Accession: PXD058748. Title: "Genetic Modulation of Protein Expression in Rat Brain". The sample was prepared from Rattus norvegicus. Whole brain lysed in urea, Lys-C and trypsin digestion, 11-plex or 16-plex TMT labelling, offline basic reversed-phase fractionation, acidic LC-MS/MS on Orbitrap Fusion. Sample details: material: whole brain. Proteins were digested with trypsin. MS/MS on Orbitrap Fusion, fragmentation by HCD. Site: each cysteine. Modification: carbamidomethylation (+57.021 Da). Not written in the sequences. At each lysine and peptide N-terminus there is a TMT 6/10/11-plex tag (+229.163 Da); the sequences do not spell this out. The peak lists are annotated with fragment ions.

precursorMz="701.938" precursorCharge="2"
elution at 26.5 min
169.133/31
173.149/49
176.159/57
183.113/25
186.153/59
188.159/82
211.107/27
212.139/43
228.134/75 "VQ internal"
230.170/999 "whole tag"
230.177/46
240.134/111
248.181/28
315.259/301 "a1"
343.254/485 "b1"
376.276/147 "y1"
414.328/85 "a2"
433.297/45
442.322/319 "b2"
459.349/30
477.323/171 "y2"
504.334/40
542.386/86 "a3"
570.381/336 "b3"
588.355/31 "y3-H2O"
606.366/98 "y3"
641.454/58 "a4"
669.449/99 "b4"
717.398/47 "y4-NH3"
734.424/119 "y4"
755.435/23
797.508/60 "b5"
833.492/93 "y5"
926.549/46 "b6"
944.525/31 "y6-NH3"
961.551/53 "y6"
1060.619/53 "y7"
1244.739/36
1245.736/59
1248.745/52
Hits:
  LVQVQETK, 0.99
Chemical formula: C57[13C]8H113N13[15N]2O18; Theoretical neutral mass: 1401.8597 Da; Matched intensity: 82%; Backbone bonds with an ion: 7 of 7